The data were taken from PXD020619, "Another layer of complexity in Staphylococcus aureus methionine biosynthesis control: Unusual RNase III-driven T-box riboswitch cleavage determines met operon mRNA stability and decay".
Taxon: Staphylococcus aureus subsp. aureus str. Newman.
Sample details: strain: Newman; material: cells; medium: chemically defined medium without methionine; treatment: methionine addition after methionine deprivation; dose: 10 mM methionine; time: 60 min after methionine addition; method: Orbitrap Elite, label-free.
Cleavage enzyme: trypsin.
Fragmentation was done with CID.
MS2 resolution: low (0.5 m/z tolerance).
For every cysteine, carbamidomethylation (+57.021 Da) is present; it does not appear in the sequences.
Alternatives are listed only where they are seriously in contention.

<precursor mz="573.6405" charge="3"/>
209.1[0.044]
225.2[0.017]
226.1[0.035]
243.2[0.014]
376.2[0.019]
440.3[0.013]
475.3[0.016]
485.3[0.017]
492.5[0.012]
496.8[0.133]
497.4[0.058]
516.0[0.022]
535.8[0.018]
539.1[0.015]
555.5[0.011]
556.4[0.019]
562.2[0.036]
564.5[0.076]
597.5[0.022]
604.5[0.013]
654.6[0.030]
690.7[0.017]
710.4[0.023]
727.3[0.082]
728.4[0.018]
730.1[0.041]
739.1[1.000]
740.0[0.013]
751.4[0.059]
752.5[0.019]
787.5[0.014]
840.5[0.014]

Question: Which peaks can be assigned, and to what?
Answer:
b(2)-NH3	226.1
y(8)++	496.8
b(7)-NH3	710.4
b(7)	727.3
b(7) iso1	728.4
y(13)-H2O++	730.1
y(13)++	739.1
y(6)	751.4
y(6) iso1	752.5
b(8)	840.5

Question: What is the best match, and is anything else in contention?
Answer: NKPANSDIKFEVTQK, probability 99%

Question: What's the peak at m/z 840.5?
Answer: The peak at m/z 840.5 belongs to b(8), i.e. the first 8 residues (NKPANSDI), charge 1+.

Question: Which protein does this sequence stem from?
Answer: Neutral metalloproteinase (aur, A0A0H3KFC0), residues 32 to 46.

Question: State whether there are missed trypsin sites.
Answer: The count is 1, after K9.